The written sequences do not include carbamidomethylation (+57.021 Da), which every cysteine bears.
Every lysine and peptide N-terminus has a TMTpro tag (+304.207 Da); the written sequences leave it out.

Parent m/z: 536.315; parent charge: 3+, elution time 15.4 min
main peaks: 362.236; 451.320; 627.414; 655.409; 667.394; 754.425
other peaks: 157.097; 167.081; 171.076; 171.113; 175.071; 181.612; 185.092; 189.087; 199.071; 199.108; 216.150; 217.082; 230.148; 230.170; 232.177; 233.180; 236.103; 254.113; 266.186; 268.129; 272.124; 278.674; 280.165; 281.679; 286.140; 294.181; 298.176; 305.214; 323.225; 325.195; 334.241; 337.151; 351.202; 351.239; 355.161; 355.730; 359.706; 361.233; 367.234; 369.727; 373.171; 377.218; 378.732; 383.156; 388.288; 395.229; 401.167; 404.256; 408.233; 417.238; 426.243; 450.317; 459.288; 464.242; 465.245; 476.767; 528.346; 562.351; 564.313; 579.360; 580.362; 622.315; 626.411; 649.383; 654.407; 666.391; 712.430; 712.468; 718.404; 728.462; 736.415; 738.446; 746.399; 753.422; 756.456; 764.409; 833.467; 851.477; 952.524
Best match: GPPVTPSSEK (confidence 0.99)
Molecular formula: C59[13C]14H121N13[15N]4O22; Matched intensity: 82%; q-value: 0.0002; Protein: CLIP-associating protein 1 (CLASP1, Q7Z460); Protein positions: 707-716
Peak labels:
b1 362.236
b4 655.409
y1 451.320
y4 754.425
y3 667.394
a4 627.414
b5 756.456
y5 851.477
y2 580.362
y5^2+ 426.243
b2 459.288
int(PS-CO) 157.097
whole tag 305.214
int(PS) 185.092
b5-H2O 738.446
a3 528.346
int(PSS-H2O) 254.113
y4-H2O 736.415
int(PS-H2O) 167.081
a5 728.462
int(PPVT) 395.229
y3-H2O 649.383
y2-H2O 562.351
y2-H2O^2+ 281.679
int(TP-CO) 171.113
int(TP) 199.108
y3-H2O^2+ 325.195
a1 334.241
y5-H2O 833.467
int(SE-CO) 189.087
int(SE) 217.082
int(PSS) 272.124
int(PPV) 294.181
y5-H2O^2+ 417.238
int(PSSE) 401.167
int(PVT) 298.176
int(TPS-H2O) 268.129
y6^2+ 476.767
y6 952.524
y7^3+ 351.202
int(TPSS) 373.171
int(PVT-H2O) 280.165
int(SS) 175.071
int(SE-H2O) 199.071
int(TPS) 286.140

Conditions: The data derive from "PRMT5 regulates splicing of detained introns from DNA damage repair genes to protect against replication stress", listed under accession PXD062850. Source organism: Homo sapiens. Sample details: material: Merkel cell carcinoma cells. Proteins were proteolysed with trypsin. MS/MS on Orbitrap Eclipse, fragmentation by HCD.